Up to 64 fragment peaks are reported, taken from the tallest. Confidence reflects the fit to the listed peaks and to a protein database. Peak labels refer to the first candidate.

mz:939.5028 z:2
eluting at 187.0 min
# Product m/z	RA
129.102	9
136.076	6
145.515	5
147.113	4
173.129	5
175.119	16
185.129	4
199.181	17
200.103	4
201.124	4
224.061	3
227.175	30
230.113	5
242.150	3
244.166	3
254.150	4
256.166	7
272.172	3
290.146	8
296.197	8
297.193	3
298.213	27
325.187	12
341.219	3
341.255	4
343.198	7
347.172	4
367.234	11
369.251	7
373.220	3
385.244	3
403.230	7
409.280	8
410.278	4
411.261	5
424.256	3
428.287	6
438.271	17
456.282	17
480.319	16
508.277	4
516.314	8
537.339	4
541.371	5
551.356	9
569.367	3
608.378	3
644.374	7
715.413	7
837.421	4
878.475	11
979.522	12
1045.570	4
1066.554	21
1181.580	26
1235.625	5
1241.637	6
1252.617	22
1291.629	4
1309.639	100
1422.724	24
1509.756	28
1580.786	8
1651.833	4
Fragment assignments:
| m/z | ion |
|---|---|
| 136.076 | immonium Y |
| 173.129 | internal SI-CO |
| 175.119 | y1 |
| 185.129 | internal LA |
| 199.181 | a2 |
| 200.103 | internal AQ |
| 201.124 | internal SI |
| 227.175 | b2 |
| 230.113 | internal AAS |
| 242.150 | internal QL |
| 256.166 | internal LAA |
| 290.146 | y2 |
| 298.213 | b3 |
| 341.255 | a4 |
| 343.198 | internal LAAS |
| 369.251 | b4 |
| 403.230 | y3 |
| 428.287 | a5 |
| 438.271 | b5-H2O |
| 456.282 | b5 |
| 516.314 | y4 |
| 541.371 | a6 |
| 551.356 | b6-H2O |
| 569.367 | b6 |
| 608.378 | b7-H2O |
| 644.374 | y5 |
| 715.413 | y6 |
| 878.475 | y7 |
| 979.522 | y8 |
| 1066.554 | y9 |
| 1181.580 | y10 |
| 1252.617 | y11 |
| 1291.629 | y12-H2O |
| 1309.639 | y12 |
| 1422.724 | y13 |
| 1509.756 | y14 |
| 1580.786 | y15 |
| 1651.833 | y16 |
Ranking:
1. LLAASIGADSTYAQLLDR, probability 99%
Formula: C82H136N22O28
Calculated mass: 1876.9894 Da
Precursor error: +0.9 ppm
Matched intensity: 78%
Cleavages seen: 16 of 17
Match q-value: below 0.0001
Precursor neutral mass: 1876.991 Da

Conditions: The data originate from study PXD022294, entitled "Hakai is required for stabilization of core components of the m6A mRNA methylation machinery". Species of origin: Drosophila melanogaster. Experimental condition: strain: S2R+; material: cells; genotype: control knockdown (lacZ dsRNA). Protease for the digest: trypsin. The instrument was Q Exactive Plus, and the fragmentation method was HCD.